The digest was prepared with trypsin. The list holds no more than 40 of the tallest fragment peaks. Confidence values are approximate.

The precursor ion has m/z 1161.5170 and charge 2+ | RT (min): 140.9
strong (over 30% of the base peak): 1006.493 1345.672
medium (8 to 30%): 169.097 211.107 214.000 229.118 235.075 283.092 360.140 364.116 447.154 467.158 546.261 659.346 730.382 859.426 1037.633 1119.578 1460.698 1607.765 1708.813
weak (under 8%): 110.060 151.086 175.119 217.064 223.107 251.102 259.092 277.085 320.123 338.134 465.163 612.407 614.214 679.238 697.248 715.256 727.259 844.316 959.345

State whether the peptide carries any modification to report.
Yes. Mods: oxidation on M4.

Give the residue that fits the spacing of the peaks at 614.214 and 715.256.
The residue mass of threonine (T) is 101.048, which matches the gap of 101.042.

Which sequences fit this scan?
SYSM[Oxidation]ETFDPEIFEAINQER [confident, 99%]

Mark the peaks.
175.119 [y1] | 217.064 [int. SM[Oxidation]-H2O] | 223.107 [a2] | 235.075 [int. SM[Oxidation]] | 251.102 [b2] | 277.085 [int. M[Oxidation]E] | 320.123 [b3-H2O] | 338.134 [b3] | 364.116 [int. SM[Oxidation]E] | 465.163 [int. SM[Oxidation]ET] | 467.158 [b4-H2O] | 546.261 [y4] | 614.214 [b5] | 659.346 [y5] | 697.248 [b6-H2O] | 715.256 [b6] | 730.382 [y6] | 844.316 [b7-H2O] | 859.426 [y7] | 959.345 [b8-H2O] | 1006.493 [y8] | 1119.578 [y9] | 1345.672 [y11] | 1460.698 [y12] | 1607.765 [y13] | 1708.813 [y14]

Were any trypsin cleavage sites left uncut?
Missed sites: 0.

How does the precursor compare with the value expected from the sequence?
A theoretical m/z of 1161.5152 puts the error at +1.6 ppm.

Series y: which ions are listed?
y1, y4, y5, y6, y7, y8, y9, y11, y12, y13 and y14.